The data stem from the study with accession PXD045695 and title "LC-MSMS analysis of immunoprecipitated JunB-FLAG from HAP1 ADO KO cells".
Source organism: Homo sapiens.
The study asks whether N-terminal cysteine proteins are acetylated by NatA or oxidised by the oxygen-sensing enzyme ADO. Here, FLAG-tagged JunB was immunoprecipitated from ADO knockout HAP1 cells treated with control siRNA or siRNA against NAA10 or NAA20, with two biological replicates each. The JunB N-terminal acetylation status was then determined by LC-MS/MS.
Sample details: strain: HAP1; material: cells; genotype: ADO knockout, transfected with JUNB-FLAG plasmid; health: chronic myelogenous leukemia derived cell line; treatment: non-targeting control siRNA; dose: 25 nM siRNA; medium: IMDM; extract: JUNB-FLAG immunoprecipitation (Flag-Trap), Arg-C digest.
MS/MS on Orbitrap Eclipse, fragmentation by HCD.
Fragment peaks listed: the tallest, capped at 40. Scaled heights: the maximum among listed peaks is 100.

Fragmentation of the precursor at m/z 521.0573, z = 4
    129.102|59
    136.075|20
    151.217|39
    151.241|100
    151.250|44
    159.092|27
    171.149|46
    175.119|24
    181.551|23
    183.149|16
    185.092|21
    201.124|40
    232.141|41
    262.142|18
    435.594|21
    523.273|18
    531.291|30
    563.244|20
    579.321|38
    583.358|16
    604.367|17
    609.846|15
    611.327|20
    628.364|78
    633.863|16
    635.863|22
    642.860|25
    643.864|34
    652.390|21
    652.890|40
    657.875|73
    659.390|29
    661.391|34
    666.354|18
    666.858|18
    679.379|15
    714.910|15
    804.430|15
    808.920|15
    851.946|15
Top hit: VVAKDGLKLGSGPSIKALDGR (highly likely)
PTMs: none | Elemental formula: C91H161N27O28 | Calculated monoisotopic mass: 2080.2004 Da | Cleavages seen: 8 of 20 | From protein: Securin (PTTG1, O95997) | Measured neutral mass: 2080.200 Da
Ions assigned: 175.119 y1; 232.141 y2; 531.291 y5; 659.390 y6; 579.321 y12²⁺; 635.863 y13²⁺; 628.364 y19³⁺; 661.391 y20³⁺; 171.149 a2